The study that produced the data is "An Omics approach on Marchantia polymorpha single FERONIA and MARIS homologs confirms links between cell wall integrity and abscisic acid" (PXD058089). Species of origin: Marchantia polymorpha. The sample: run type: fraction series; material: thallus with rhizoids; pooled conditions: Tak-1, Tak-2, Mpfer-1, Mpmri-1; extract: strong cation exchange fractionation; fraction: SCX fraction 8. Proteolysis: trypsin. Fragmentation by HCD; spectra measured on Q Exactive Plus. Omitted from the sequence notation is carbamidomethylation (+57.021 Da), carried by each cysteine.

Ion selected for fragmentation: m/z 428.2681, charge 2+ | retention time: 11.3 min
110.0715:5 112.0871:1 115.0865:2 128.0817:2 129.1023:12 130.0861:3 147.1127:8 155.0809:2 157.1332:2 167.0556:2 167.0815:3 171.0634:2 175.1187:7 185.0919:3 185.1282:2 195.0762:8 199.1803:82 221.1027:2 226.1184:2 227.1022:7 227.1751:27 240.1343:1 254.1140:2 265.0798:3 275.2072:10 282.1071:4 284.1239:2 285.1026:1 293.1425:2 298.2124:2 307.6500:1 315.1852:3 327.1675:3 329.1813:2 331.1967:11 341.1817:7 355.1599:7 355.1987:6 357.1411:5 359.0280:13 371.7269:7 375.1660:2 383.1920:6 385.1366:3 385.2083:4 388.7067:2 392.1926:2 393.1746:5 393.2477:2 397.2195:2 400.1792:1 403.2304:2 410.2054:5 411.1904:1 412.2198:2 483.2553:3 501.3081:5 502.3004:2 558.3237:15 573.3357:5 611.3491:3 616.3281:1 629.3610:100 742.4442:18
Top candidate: IIAGPEKK - 0.99
Chemical formula: C39H70N10O11
Theoretical neutral mass: 854.5226 Da
Precursor error: -1.1 ppm
Explained intensity: 70%
Bonds covered: 6 of 7
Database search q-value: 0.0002
Neutral mass: 854.522 Da
Peak labels: 629.3610 is y6; 199.1803 is a2; 227.1751 is b2; 742.4442 is y7; 558.3237 is y5; 129.1023 is y1-H2O; 275.2072 is y2; 147.1127 is y1; 355.1599 is AGPE internal; 371.7269 is y7 2+; 227.1022 is PE internal; 355.1987 is PEK internal; 501.3081 is y4; 611.3491 is y6-H2O; 315.1852 is y6 2+; 130.0861 is y1-NH3; 185.1282 is IA internal; 284.1239 is GPE internal; 226.1184 is AGP internal; 412.2198 is GPEK internal; 157.1332 is IA-CO internal; 155.0809 is GP internal; 298.2124 is b3